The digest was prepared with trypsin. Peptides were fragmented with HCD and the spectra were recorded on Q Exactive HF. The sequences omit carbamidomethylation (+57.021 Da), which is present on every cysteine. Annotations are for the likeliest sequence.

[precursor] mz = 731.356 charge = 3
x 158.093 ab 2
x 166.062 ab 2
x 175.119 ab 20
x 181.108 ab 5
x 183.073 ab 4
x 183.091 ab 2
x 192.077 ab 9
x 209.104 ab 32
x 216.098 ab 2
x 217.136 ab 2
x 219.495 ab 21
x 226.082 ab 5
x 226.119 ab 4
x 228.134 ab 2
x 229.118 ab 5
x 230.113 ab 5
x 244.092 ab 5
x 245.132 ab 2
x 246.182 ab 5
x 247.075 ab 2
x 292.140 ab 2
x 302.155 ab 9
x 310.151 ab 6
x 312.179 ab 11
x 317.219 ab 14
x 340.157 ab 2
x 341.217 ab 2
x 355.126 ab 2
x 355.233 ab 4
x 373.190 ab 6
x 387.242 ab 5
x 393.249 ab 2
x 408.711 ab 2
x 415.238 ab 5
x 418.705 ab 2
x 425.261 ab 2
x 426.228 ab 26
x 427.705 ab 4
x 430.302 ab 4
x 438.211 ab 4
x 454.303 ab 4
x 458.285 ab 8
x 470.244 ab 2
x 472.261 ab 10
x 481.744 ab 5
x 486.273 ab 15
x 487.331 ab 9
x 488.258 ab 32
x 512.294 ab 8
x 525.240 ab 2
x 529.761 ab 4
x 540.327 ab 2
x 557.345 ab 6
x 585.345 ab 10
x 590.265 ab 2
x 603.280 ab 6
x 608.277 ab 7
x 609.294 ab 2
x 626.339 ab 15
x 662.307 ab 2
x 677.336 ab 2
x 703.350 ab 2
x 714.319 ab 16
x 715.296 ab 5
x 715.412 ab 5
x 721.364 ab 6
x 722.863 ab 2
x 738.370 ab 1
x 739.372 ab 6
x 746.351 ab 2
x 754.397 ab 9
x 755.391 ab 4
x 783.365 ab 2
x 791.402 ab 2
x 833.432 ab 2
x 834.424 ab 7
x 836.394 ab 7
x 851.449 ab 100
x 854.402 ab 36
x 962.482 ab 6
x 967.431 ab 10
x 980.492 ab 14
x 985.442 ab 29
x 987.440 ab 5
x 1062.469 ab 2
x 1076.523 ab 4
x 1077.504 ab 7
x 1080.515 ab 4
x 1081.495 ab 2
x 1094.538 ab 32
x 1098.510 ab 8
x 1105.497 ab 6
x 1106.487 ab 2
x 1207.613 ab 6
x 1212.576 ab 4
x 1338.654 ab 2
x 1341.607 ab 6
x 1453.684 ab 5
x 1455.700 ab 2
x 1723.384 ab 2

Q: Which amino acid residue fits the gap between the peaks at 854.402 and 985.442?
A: The observed gap, 131.040, agrees with the residue mass of methionine (M), 131.040.

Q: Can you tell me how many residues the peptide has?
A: Peptide length = 19 residues.

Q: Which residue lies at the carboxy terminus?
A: Arginine [R].

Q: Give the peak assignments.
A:
175.119 y1
312.179 y2
425.261 y3
512.294 y4
626.339 y5
754.397 y6
851.449 y7
426.228 y7(2+)
980.492 y8
1094.538 y9
1207.613 y10
1338.654 y11
1453.684 y12
834.424 y14(2+)
209.104 b2
310.151 b3
438.211 b4
525.240 b5
739.372 b7
854.402 b8
427.705 b8(2+)
985.442 b9
1098.510 b10
1212.576 b11
1341.607 b12
158.093 y1-17
833.432 y7-18
962.482 y8-18
481.744 y8-18(2+)
1076.523 y9-18
1077.504 y9-17
292.140 b3-18
608.277 b6-18
721.364 b7-18
836.394 b8-18
418.705 b8-18(2+)
967.431 b9-18
1080.515 b10-18
1081.495 b10-17
662.307 b12-18(2+)
181.108 a2
216.098 QS internal
217.136 ML-28 internal
226.082 NE-18 internal
226.119 PQ internal
228.134 LN internal
229.118 ID internal
230.113 TQ internal
244.092 NE internal
245.132 ML internal
247.075 DM internal
677.336 PQNSLH internal

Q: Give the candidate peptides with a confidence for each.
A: AHTQSTIDMLNEPQNSLHR - 0.99

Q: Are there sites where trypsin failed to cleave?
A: The peptide contains none.